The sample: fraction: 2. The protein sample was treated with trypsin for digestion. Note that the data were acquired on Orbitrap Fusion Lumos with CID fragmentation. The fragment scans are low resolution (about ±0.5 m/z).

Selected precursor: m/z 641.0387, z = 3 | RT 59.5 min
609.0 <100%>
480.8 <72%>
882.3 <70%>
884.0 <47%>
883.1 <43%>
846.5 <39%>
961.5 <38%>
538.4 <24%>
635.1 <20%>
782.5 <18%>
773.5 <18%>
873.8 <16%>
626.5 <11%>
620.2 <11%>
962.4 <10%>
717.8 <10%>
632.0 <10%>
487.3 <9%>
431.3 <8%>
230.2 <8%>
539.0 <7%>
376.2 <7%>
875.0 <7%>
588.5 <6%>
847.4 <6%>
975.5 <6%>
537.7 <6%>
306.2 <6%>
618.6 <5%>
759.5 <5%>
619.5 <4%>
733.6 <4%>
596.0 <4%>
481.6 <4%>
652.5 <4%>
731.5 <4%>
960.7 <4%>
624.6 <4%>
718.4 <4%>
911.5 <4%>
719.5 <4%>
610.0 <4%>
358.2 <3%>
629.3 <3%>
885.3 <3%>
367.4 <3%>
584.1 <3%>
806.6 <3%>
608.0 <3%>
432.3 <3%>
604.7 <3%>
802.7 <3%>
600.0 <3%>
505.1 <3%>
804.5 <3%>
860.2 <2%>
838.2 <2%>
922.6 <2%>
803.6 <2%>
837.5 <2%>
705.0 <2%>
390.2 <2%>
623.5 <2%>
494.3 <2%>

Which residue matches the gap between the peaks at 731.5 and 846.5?
gap=115.0; residue=aspartate (D); residue mass=115.0

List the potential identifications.
[TMT6plex]-QEMLDDVQK[TMT6plex]K[TMT6plex]
Confidence in the match: 0.99

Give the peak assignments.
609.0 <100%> ?
480.8 <72%> y4^2 or b6^2
882.3 <70%> ?
884.0 <47%> ?
883.1 <43%> ?
846.5 <39%> b5
961.5 <38%> b6
538.4 <24%> y5^2
635.1 <20%> parent-H2O^3
782.5 <18%> y9^2
773.5 <18%> b9^2 or y9-H2O^2
873.8 <16%> ?
626.5 <11%> ?
620.2 <11%> ?
962.4 <10%> b6 isotope
717.8 <10%> y8^2
632.0 <10%> ?
487.3 <9%> b2
431.3 <8%> y3^2
230.2 <8%> ?
539.0 <7%> ?
376.2 <7%> y1
875.0 <7%> ?
588.5 <6%> ?
847.4 <6%> b5 isotope
975.5 <6%> ?
537.7 <6%> ?
306.2 <6%> ?
618.6 <5%> ?
759.5 <5%> ?
619.5 <4%> ?
733.6 <4%> y2
596.0 <4%> y6^2
481.6 <4%> ?
652.5 <4%> y7^2
731.5 <4%> b4
960.7 <4%> y4
624.6 <4%> ?
718.4 <4%> ?
911.5 <4%> ?
719.5 <4%> ?
610.0 <4%> ?
358.2 <3%> ?
629.3 <3%> ?
885.3 <3%> ?
367.4 <3%> ?
584.1 <3%> ?
806.6 <3%> ?
608.0 <3%> ?
432.3 <3%> ?
604.7 <3%> ?
802.7 <3%> ?
600.0 <3%> ?
505.1 <3%> ?
804.5 <3%> ?
860.2 <2%> ?
838.2 <2%> ?
922.6 <2%> ?
803.6 <2%> ?
837.5 <2%> ?
705.0 <2%> ?
390.2 <2%> ?
623.5 <2%> ?
494.3 <2%> ?

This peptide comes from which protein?
Thyroid receptor-interacting protein 11 (TRIP11, Q15643), residues 1758 to 1767.

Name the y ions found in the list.
y1, y2, y3, y4, y5, y6, y7, y8 and y9.

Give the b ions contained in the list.
b2, b4, b5 and b6.